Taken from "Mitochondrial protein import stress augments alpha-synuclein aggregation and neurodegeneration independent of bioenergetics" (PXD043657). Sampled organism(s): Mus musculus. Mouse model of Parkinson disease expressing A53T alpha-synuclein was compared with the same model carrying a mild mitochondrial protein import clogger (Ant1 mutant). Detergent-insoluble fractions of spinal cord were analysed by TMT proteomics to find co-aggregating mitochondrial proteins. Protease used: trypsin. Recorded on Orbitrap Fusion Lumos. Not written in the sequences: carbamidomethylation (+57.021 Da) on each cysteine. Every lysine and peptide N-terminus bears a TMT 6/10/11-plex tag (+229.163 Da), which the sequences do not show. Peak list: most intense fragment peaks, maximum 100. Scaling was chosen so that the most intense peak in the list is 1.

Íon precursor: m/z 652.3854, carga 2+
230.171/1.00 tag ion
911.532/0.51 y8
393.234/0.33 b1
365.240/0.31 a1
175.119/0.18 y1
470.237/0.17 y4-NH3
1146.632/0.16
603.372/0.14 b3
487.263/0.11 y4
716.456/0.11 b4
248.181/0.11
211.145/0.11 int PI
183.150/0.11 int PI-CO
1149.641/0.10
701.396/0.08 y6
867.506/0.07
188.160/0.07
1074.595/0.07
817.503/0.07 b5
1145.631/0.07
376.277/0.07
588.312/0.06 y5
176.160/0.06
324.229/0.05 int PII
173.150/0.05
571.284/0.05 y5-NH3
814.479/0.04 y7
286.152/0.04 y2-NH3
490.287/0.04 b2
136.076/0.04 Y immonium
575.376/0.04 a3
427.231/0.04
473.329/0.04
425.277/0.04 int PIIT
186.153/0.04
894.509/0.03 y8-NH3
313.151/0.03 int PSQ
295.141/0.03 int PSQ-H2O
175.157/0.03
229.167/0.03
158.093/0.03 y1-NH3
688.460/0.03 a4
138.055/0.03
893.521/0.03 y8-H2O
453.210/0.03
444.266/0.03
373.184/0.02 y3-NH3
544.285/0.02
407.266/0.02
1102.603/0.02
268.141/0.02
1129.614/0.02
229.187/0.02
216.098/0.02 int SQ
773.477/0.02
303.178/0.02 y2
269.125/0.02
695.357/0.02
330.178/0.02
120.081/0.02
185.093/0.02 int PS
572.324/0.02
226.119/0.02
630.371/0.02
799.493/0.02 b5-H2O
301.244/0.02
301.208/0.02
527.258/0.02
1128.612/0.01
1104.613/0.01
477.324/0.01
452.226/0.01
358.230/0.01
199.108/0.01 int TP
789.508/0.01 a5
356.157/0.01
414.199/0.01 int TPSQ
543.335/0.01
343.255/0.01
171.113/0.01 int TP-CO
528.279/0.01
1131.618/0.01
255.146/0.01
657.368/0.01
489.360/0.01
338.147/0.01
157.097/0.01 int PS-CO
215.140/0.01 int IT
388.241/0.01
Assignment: YPIITPSQR
ID confidence: 99%
PTMs: only the fixed ones; Calculated mass: 1302.7499 Da; Precursor mass error: +4.9 ppm; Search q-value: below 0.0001; Source protein: Brevican core protein (Bcan, Q61361); Protein positions: 312-320; Protein's organism: Mus musculus